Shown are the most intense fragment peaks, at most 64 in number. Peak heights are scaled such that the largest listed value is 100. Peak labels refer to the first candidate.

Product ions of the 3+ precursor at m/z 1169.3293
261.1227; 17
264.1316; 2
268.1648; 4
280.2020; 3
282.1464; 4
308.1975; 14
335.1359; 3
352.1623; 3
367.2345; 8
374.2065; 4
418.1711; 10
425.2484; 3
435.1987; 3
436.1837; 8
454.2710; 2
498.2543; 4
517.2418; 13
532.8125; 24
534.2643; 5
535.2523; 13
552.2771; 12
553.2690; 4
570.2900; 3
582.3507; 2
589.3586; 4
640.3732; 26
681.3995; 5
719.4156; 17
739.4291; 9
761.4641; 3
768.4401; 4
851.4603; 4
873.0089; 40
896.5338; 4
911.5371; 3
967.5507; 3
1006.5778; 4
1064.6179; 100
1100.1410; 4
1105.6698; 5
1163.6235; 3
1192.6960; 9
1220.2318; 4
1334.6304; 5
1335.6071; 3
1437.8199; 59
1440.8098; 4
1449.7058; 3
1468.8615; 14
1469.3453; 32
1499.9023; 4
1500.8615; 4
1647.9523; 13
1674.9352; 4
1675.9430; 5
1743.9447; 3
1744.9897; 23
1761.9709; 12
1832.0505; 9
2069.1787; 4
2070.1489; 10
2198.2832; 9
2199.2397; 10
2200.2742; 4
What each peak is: 640.3732 -> y6 | 896.5338 -> y9 | 967.5507 -> y10 | 1064.6179 -> y11 | 532.8125 -> y11++ | 589.3586 -> y12++ | 1437.8199 -> y14 | 719.4156 -> y14++ | 1647.9523 -> y16 | 1744.9897 -> y17 | 873.0089 -> y17++ | 1832.0505 -> y18 | 2198.2832 -> y22 | 1220.2318 -> y24++ | 1468.8615 -> y29++ | 570.2900 -> b6 | 851.4603 -> b9 | 1674.9352 -> b17 | 1761.9709 -> b18 | 2069.1787 -> b21 | 1006.5778 -> y20-H2O++ | 552.2771 -> b6-H2O | 553.2690 -> b6-NH3 | 1743.9447 -> b18-H2O | 261.1227 -> int PY | 264.1316 -> int SPP-H2O | 268.1648 -> int PAV | 282.1464 -> int SPP | 308.1975 -> int PPI | 367.2345 -> int PAVV | 374.2065 -> int IPY | 425.2484 -> int PAGAK | 498.2543 -> int PLATD | 681.3995 -> int PPIPYI | 1675.9430 -> b17 13C
Candidates: {"VNGPTTPLATDLKPAVVSPPIPYIPAGAKPPTGLR": "90%"}
Modified residues: none
Elemental formula: C162H265N41O45
Share of listed intensity explained: 72%
Cleavages seen: 13 of 34
Protein: Pyruvate carboxylase 1 (pyc-1, O17732)
Location: 504-538
Organism: Caenorhabditis elegans
Precursor neutral mass: 3504.966 Da

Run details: The material is from Caenorhabditis elegans. Sample conditions: material: whole animals, neuronal proteins labelled by TurboID; genotype: pan-neuronal pkc-1(A160E) gain of function; pan-neuronal TurboID; time: young adult; extract: streptavidin-enriched proteins, total peptides. Proteolytic enzyme: trypsin. The peptide ions were fragmented by HCD; the mass spectrometer was Q Exactive HF.